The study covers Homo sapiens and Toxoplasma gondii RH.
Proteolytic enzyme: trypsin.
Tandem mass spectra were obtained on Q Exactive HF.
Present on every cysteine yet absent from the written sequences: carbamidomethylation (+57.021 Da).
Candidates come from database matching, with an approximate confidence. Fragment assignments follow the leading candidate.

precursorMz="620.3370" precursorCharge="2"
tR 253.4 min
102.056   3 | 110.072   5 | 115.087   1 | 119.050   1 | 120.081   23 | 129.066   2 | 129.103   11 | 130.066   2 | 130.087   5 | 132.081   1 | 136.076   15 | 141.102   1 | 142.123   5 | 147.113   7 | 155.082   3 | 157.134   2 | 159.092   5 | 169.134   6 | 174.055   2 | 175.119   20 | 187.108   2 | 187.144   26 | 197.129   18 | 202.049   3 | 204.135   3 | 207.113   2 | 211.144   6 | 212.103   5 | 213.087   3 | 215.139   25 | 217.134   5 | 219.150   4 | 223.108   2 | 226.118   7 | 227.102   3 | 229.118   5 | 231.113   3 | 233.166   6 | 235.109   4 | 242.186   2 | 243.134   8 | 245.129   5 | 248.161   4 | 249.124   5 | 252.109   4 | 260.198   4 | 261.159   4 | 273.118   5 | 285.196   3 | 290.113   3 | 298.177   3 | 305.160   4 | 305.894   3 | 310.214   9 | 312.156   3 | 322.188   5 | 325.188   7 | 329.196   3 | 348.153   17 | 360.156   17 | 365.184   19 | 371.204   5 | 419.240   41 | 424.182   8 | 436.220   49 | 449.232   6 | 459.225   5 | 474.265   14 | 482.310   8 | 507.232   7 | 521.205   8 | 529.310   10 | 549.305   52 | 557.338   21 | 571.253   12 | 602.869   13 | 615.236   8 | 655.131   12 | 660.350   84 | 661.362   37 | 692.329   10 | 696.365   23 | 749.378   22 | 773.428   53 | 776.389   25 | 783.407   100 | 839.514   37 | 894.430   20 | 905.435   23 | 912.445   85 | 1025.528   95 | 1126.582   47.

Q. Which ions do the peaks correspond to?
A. 147.11: y1 +K, 365.18: y2 +W(+31.99), 436.22: y3 +A, 549.31: y4 +L, 783.41: y6 +SF, 912.45: y7 +E, 1025.53: y8 +L, 1126.58: y9 +T, 215.14: b2 +IT, 129.10: y1-H2O, 130.09: y1-NH3, 348.15: y2-NH3, 894.43: y7-H2O, 197.13: b2-H2O, 310.21: b3-H2O, 187.14: a2, 207.11: SF-CO internal, 233.17: FL-CO internal, 235.11: SF internal, 243.13: LE internal, 261.16: FL internal, 290.11: AW(+31.99) internal, 102.06: imm E, 120.08: imm F, 159.09: imm W

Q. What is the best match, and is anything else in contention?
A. ITLESFLAW(+31.99)K
How sure: probable, 90%
Competing matches: none in contention